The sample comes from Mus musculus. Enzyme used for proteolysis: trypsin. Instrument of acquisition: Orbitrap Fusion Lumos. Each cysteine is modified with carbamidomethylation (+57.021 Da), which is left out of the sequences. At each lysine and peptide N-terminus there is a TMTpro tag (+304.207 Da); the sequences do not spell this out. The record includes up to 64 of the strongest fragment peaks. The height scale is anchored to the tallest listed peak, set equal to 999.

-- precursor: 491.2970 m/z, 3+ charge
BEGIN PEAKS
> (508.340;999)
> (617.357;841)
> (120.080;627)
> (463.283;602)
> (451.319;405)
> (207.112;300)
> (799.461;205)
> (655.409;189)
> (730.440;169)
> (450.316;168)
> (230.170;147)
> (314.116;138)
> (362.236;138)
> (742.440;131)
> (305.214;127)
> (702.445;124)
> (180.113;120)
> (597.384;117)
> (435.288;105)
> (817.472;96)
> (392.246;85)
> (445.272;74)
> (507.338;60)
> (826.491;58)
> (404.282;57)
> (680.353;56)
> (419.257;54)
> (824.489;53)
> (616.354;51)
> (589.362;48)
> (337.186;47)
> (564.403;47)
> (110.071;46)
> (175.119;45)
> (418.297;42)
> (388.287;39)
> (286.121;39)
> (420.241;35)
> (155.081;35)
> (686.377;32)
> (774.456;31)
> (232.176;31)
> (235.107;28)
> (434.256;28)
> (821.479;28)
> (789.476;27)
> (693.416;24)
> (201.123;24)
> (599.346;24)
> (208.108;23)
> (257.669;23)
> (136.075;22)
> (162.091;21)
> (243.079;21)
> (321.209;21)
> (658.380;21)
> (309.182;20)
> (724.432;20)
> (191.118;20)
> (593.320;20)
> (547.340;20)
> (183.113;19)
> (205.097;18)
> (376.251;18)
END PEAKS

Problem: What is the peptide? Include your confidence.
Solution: GTPGLSFGK - 99%

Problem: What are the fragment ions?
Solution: 451.319 = y(1) +K | 508.340 = y(2) +G | 655.409 = y(3) +F | 742.440 = y(4) +S | 362.236 = b(1) +G | 463.283 = b(2) +T | 617.357 = b(4) +PG | 730.440 = b(5) +L | 817.472 = b(6) +S | 724.432 = y(4)-18 | 419.257 = y(5)-18(2+) | 445.272 = b(2)-18 | 599.346 = b(4)-18 | 799.461 = b(6)-18 | 435.288 = a(2) | 589.362 = a(4) | 702.445 = a(5) | 789.476 = a(6) | 155.081 = PG internal | 183.113 = LS-18 internal | 201.123 = LS internal | 205.097 = FG internal | 207.112 = SF-28 internal | 235.107 = SF internal | 120.080 = imm(F) | 305.214 = whole tag

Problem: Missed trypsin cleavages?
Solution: None were missed.